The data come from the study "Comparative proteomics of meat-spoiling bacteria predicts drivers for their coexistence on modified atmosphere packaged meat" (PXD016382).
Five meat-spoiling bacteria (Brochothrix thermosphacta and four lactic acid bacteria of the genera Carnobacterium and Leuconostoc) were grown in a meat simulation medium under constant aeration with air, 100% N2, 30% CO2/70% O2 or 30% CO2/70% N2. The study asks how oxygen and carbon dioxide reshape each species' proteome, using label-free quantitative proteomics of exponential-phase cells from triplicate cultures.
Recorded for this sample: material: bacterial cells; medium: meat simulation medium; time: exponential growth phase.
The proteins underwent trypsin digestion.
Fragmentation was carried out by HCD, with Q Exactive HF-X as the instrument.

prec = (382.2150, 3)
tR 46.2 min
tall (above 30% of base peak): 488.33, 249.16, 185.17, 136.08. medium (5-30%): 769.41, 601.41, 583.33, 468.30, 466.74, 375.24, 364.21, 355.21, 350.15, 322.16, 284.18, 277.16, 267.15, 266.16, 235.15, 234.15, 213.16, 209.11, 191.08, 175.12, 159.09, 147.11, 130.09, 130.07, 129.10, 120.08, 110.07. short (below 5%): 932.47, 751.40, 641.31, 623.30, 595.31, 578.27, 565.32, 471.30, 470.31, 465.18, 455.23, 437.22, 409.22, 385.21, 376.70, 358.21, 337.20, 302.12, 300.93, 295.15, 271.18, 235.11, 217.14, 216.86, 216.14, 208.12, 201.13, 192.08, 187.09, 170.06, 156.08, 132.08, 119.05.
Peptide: VLYWDIAHK
Estimated confidence: 99%
Calculated monoisotopic mass: 1143.6077 Da
Matched intensity: 68%
Backbone bonds with an ion: 7 of 8
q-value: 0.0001
Precursor neutral mass: 1143.623 Da
Order not fixed by the main ion series: V1-L2
Peak assignments:
147.11,y(1)
284.18,y(2)
355.21,y(3)
468.30,y(4)
583.33,y(5)
769.41,y(6)
385.21,y(6)++
932.47,y(7)
466.74,y(7)++
213.16,b(2)
129.10,y(1)-H2O
130.09,y(1)-NH3
266.16,y(2)-H2O
267.15,y(2)-NH3
337.20,y(3)-H2O
565.32,y(5)-H2O
751.40,y(6)-H2O
376.70,y(6)-NH3++
358.21,b(3)-H2O
185.17,a(2)
209.11,int. AH
249.16,int. LY-CO
277.16,int. LY
302.12,int. WD
322.16,int. YW-CO
350.15,int. YW
437.22,int. DIAH
465.18,int. YWD
578.27,int. LYWD
110.07,immonium H
136.08,immonium Y
159.09,immonium W